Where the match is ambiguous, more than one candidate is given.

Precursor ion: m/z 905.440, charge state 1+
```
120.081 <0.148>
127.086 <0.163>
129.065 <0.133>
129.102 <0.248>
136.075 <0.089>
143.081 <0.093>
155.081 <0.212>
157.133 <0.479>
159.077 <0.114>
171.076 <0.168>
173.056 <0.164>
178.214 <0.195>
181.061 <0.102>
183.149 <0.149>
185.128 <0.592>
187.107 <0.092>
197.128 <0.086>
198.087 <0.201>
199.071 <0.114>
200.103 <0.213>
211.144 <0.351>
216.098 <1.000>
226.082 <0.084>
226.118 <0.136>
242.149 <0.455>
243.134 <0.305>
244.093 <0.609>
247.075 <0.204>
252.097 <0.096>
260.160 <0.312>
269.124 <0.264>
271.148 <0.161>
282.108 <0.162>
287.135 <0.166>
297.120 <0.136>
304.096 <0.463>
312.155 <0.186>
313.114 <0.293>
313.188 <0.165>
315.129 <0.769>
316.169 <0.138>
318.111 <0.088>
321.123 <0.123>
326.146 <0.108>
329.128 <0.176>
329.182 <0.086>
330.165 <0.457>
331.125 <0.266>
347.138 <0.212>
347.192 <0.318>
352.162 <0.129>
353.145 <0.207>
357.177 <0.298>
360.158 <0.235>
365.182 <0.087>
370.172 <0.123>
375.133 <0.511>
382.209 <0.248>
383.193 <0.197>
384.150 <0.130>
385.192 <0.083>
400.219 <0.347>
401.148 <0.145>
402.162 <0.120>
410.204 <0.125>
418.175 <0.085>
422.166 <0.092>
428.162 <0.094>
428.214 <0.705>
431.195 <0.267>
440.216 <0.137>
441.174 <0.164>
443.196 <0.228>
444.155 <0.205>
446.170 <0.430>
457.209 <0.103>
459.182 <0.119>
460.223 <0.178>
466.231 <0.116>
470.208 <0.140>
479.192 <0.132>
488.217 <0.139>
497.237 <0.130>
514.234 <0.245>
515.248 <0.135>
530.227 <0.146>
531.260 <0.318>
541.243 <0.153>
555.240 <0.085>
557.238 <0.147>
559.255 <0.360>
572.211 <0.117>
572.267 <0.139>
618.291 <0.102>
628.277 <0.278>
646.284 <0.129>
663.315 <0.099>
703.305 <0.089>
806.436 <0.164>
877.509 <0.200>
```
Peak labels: 157.133 a2, 185.128 b2, 242.149 y2-H2O, 260.160 y2, 316.169 b3, 329.182 y3-H2O, 347.192 y3, 400.219 y4-H2O, 431.195 b4, 460.223 a5, 470.208 b5-H2O, 488.217 b5, 531.260 a6, 541.243 b6-H2O, 559.255 b6, 572.267 y6-H2O, 618.291 a7, 628.277 b7-H2O, 646.284 b7, 703.305 y7-H2O
Candidates, best first:
1) ALMDGASQL	99%
Mods: none | Calculated monoisotopic mass: 904.4324 Da | Cleavages seen: 6 of 8 | Species: Homo sapiens

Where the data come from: Sample: Homo sapiens. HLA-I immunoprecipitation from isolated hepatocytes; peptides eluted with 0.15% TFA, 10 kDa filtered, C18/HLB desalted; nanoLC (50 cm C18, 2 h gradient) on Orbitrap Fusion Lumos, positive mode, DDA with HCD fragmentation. Experimental condition: extract: HLA-I bound peptides (immunoprecipitation). The workflow contained no protease digestion step. MS2 spectra: HCD, acquired on Orbitrap Fusion Lumos.